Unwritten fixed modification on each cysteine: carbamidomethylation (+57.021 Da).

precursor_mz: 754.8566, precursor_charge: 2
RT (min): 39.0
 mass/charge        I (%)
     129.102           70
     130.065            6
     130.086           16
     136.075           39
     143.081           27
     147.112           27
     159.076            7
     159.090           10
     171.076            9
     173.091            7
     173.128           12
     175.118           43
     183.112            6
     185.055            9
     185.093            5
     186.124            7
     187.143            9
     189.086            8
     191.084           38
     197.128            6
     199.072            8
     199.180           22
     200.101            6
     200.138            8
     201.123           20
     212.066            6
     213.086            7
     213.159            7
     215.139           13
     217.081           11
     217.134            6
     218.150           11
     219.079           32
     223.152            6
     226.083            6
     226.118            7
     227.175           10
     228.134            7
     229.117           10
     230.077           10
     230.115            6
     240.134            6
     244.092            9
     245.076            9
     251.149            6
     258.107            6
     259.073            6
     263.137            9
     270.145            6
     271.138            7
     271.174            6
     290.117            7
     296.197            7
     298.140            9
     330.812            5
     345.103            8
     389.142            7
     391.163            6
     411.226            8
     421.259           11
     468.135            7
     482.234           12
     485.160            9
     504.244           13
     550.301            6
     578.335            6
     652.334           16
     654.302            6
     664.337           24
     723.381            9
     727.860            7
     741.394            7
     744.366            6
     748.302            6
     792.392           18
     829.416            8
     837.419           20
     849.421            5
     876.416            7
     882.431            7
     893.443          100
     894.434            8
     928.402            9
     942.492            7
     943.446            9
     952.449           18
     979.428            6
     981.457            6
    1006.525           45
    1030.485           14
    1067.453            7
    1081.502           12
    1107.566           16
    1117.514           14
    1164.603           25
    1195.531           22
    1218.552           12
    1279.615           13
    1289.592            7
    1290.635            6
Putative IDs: {"DNDGTITQNEFVR": "99%"}
Calculated mass: 1507.6903 Da | Backbone bonds with an ion: 10 of 12 | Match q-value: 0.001 | Measured neutral mass: 1507.699 Da
Peak annotations:
ion	m/z
y1 +R	175.118
y3 +FV	421.259
y4 +E	550.301
y5 +N	664.337
y6 +Q	792.392
y7 +T	893.443
y8 +I	1006.525
y9 +T	1107.566
y10 +G	1164.603
y11 +D	1279.615
b2 +DN	230.077
b3 +D	345.103
y7-17	876.416
b2-18	212.066
b5-18	485.160

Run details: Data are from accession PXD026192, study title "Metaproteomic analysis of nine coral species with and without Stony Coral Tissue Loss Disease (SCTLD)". The sample: organism: Dichocoenia stokesii; material: coral nubbin (tissue with skeleton). The digesting enzyme was trypsin. MS/MS acquired on Orbitrap Fusion Lumos.